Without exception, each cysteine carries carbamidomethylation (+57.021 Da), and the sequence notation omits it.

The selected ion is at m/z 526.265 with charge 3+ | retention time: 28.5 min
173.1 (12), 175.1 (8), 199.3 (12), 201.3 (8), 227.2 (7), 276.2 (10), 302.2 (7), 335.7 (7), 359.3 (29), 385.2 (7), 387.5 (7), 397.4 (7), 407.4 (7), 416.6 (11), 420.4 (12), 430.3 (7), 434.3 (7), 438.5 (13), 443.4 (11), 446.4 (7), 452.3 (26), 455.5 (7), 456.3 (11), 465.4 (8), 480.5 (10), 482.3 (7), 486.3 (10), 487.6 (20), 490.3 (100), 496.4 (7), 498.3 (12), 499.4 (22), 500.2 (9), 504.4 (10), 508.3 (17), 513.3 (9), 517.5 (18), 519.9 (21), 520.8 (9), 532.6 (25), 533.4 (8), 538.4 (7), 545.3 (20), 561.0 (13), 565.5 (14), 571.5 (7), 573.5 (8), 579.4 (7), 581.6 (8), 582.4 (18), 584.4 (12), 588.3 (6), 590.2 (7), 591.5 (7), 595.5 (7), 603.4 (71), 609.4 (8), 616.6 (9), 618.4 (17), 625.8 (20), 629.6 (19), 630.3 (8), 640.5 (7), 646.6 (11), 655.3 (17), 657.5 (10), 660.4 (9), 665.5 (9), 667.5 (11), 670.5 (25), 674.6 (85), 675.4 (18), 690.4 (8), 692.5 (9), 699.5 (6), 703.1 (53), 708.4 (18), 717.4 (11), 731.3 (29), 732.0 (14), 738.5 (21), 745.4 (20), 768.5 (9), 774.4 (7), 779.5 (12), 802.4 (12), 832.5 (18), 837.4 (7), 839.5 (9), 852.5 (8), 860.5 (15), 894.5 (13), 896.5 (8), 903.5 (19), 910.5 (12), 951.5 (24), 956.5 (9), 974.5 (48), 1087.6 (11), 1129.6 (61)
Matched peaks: [(173.1, "b2"), (175.1, "y1"), (359.3, "y3"), (430.3, "b4-H2O"), (443.4, "b9-H2O++"), (452.3, "b9++"), (487.6, "b10++"), (490.3, "y4"), (545.3, "b5"), (565.5, "y11++"), (603.4, "y5"), (629.6, "y12++"), (674.6, "y6"), (675.4, "y6 isotope"), (703.1, "y13++"), (717.4, "b7"), (738.5, "y14++"), (745.4, "y7"), (832.5, "b8"), (860.5, "y8"), (903.5, "b9"), (974.5, "b10"), (1087.6, "b11"), (1129.6, "y11")]
Potential peptides: {"TAM(ox)KPGDDAAIMAIR": 0.99}
PTMs: oxidation on M3
Elemental formula: C65H113N19O22S2
Explained intensity: 46%
Bonds covered: 12 of 14
Precursor neutral mass: 1575.773 Da

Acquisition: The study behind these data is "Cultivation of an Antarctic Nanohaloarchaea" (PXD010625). Recorded for this sample: run type: fraction series; organism: Candidatus Nanohaloarchaeum antarcticus with Halorubrum lacusprofundi (enrichment co-culture); material: cells (whole cell protein extract); extract: SDS-PAGE gel slice, in-gel trypsin digest; fraction: gel slice 95-175 kDa. Digested with trypsin. The peptides were measured on Orbitrap Fusion Lumos. Fragments were measured at unit resolution, so match them within 0.5 m/z.